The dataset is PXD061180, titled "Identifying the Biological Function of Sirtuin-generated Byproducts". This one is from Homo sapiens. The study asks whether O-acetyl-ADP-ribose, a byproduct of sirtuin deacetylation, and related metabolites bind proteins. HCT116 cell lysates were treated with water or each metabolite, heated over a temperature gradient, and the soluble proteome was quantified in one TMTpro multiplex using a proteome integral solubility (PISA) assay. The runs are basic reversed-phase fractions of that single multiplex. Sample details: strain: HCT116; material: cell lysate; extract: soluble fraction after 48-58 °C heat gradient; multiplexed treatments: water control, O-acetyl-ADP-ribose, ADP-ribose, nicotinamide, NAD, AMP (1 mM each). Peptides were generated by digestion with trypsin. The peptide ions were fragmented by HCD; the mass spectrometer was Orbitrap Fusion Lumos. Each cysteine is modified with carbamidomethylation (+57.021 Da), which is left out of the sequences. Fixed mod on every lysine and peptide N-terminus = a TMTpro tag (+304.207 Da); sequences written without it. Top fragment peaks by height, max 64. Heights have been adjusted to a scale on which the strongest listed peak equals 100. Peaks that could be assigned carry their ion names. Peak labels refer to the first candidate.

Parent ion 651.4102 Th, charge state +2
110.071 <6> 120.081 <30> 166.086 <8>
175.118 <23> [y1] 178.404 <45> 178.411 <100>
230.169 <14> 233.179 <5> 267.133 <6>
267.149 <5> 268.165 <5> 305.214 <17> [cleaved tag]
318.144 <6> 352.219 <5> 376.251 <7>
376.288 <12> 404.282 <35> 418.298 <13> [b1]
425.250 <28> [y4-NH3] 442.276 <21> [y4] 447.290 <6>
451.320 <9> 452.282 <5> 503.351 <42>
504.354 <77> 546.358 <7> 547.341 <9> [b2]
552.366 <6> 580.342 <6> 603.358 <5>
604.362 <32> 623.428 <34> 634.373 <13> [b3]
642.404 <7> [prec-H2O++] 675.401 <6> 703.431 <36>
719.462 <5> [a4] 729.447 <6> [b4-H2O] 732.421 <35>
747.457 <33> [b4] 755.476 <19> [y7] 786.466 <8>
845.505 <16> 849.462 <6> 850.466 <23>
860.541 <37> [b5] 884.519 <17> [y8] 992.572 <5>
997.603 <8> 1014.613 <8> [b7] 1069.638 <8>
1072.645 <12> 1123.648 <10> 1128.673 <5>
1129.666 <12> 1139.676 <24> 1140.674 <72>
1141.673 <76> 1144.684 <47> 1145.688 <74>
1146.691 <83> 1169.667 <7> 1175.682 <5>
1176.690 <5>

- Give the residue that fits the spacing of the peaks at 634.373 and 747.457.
  Taking the difference yields 113.084, in agreement with leucine or isoleucine (L/I), residue mass 113.084.

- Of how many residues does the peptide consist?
  Residue count: 9.

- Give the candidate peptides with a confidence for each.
  LESLLPGIR
Estimated probability: 99%